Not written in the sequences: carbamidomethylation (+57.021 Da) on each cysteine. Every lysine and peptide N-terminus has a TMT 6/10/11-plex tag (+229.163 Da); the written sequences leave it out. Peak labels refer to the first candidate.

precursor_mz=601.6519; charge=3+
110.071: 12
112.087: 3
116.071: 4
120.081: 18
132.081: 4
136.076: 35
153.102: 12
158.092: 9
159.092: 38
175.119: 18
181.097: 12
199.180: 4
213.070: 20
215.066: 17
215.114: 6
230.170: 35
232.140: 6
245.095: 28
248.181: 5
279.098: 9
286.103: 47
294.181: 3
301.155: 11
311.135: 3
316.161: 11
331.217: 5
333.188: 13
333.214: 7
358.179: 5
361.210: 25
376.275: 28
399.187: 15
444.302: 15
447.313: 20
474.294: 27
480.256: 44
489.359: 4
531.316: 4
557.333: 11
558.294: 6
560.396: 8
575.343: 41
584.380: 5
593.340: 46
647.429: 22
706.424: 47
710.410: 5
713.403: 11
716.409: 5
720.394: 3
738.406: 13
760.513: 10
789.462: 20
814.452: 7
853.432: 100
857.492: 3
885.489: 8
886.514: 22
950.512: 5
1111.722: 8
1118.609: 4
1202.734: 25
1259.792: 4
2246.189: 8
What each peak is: imm. R-NH3 (112.087); imm. F (120.081); imm. Y (136.076); y_1-NH3 (158.092); y_1 (175.119); y_2-NH3 (215.114); cleaved tag (230.170); y_2 (232.140); internal-PM(ox) (245.095); internal-YD (279.098); y_3-NH3 (316.161); y_3 (333.188); a_1 (333.214); internal-PM(ox)L (358.179); b_1 (361.210); b_2 (474.294); y_4 (480.256); b_3-H2O (557.333); b_3 (575.343); y_5 (593.340); y_6 (706.424); a_4 (710.410); b_4-H2O (720.394); b_4 (738.406); y_7-CH4SO (789.462); b_5 (853.432); y_8-CH4SO (886.514); y_8 (950.512)
Peptide call: MLTYDPM(ox)LLFTGR (0.99)
PTMs: oxidation on M7 | Error: +1.6 ppm | Explained intensity: 59% | Bonds covered: 11 of 12 | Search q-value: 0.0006 | Neutral mass: 1801.934 Da

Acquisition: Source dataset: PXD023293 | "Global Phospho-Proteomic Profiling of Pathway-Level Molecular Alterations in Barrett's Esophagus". Sampled organism(s): Homo sapiens. Recorded for this sample: material: esophageal biopsy; multiplexed: Barrett's esophagus, paired adjacent normal and non-Barrett's control biopsies. Enzyme: trypsin. The peptides were measured on Q Exactive HF-X. Fragments with a clear isotope pattern were recalculated as singly charged ions.